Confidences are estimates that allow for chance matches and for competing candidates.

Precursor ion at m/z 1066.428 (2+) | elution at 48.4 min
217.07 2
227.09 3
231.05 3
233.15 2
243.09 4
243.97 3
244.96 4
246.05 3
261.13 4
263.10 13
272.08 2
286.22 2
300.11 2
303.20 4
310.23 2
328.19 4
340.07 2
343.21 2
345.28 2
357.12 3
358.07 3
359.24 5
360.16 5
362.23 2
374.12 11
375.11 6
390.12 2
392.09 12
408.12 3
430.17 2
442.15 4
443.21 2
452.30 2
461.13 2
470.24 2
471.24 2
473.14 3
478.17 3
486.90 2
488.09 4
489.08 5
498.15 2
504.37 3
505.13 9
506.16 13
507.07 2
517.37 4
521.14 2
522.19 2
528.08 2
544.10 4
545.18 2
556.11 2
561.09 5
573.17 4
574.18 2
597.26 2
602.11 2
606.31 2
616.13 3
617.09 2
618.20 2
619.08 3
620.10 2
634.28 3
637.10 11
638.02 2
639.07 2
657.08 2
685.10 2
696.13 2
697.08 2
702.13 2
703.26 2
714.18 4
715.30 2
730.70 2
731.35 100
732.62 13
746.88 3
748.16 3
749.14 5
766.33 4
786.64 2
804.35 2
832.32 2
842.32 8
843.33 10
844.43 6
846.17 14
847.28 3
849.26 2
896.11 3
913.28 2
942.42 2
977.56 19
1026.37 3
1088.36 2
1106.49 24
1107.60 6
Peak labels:
303.20  y2 +QR
505.13  y4 +MA
634.28  y5 +E
731.35  y6 +P
846.17  y7 +D
977.56  y8 +M
1106.49  y9 +E
263.10  b2 +M[+15.9949]D
392.09  b3 +E
506.16  b4 +N
637.10  b5 +M
766.33  b6 +E
913.28  b7 +F
1026.37  b8 +L
1088.36  y9-H2O
244.96  b2-H2O
489.08  b4-NH3
749.14  b6-NH3
478.17  a4
374.12  y3 or b3-H2O
507.07  b4 iso1
638.02  b5 iso1
847.28  y7 iso1
1107.60  y9 iso1
Plausible peptides:
  M[+15.9949]DENMEFLEMDPEMAQR, secure
Elemental formula: C86H134N22O33S4 | Theoretical neutral mass: 2130.8366 Da | Bonds covered: 13 of 16 | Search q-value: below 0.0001 | Protein's organism: Bacillus subtilis | Residues the ladder does not order: M1-D2, M14-A15, Q16-R17

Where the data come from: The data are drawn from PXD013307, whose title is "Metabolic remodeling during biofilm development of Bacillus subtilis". The origin of the sample is Bacillus subtilis subsp. subtilis NCIB 3610 = ATCC 6051 = DSM 10. Experimental condition: strain: NCIB 3610; material: pellicle biofilm cells; time: 32 h. Digestion of the proteins employed trypsin. The technique used to fragment the peptides was HCD. The fragment scans are low resolution (about ±0.5 m/z).